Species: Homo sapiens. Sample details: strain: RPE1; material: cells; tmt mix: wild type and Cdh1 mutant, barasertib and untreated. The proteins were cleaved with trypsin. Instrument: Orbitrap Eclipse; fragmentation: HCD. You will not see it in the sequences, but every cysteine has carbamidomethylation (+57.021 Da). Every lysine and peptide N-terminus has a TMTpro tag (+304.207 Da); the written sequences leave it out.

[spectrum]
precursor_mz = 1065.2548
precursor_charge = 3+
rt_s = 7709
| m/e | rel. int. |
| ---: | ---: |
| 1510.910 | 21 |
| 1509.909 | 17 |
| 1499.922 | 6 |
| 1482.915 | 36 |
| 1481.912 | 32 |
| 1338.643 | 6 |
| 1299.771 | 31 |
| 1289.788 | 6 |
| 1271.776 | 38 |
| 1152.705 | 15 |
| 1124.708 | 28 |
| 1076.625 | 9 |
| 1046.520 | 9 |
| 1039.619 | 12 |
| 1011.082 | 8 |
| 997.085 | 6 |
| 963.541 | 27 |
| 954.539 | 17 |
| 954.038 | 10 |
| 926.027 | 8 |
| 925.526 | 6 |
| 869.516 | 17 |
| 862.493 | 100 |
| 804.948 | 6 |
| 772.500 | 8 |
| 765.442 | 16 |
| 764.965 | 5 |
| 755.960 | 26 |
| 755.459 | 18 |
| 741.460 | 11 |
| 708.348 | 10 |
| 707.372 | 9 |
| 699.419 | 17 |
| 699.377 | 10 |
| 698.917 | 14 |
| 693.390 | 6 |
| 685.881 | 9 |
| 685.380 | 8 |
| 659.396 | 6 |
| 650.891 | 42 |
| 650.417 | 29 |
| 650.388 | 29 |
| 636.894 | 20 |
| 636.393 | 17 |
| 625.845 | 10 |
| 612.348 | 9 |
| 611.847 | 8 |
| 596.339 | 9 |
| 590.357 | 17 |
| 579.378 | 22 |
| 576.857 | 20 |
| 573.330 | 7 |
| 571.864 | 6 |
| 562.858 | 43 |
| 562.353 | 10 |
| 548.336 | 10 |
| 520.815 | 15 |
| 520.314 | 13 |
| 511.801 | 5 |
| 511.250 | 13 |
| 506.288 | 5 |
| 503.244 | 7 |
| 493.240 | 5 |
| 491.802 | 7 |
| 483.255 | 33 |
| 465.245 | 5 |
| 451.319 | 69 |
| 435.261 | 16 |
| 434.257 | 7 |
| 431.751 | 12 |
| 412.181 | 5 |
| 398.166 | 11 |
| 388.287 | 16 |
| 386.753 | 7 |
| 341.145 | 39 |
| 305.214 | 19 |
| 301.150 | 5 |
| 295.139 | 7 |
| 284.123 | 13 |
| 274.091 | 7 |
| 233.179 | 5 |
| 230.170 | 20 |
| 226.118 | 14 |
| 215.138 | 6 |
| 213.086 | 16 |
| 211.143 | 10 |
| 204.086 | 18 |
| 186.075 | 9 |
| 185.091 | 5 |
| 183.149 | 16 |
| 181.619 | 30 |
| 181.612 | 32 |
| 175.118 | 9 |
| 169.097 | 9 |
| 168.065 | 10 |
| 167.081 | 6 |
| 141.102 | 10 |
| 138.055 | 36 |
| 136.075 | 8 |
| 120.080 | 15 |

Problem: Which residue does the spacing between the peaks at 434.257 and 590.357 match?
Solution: A gap of 156.100 fits arginine (R), residue mass 156.101.

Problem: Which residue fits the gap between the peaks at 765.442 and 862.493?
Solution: The two peaks differ by 97.051; this matches proline (P), residue mass 97.053.

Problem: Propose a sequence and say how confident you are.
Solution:
1. ERPIS(+79.97)LGIFPLPAGDGLLTPDAQK: 99%

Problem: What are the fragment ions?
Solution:
451.319 y1
579.378 y2
650.417 y3
765.442 y4
862.493 y5
431.751 y5²⁺
963.541 y6
1076.625 y7
434.257 b1
590.357 b2
625.845 b8²⁺
699.377 b9²⁺
573.330 b2-NH3
869.516 b5-H3PO4
435.261 b5-H3PO4²⁺
491.802 b6-H3PO4²⁺
1039.619 b7-H3PO4
520.314 b7-H3PO4²⁺
1152.705 b8-H3PO4
576.857 b8-H3PO4²⁺
1299.771 b9-H3PO4
650.388 b9-H3PO4²⁺
698.917 b10-H3PO4²⁺
1509.909 b11-H3PO4
755.459 b11-H3PO4²⁺
925.526 b15-H3PO4²⁺
954.038 b16-H3PO4²⁺
226.118 int. PAG
284.123 int. PDA
341.145 int. PAGD
398.166 int. PAGDG
412.181 int. PDAQ
511.250 int. PAGDGL
120.080 immonium F
305.214 intact tag
520.815 b7-H3PO4²⁺ 13C
650.891 b9-H3PO4²⁺ 13C
699.419 b10-H3PO4²⁺ 13C
755.960 b11-H3PO4²⁺ 13C
926.027 b15-H3PO4²⁺ 13C
954.539 b16-H3PO4²⁺ 13C
1510.910 b11-H3PO4 13C

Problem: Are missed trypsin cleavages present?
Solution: Missed sites: 0.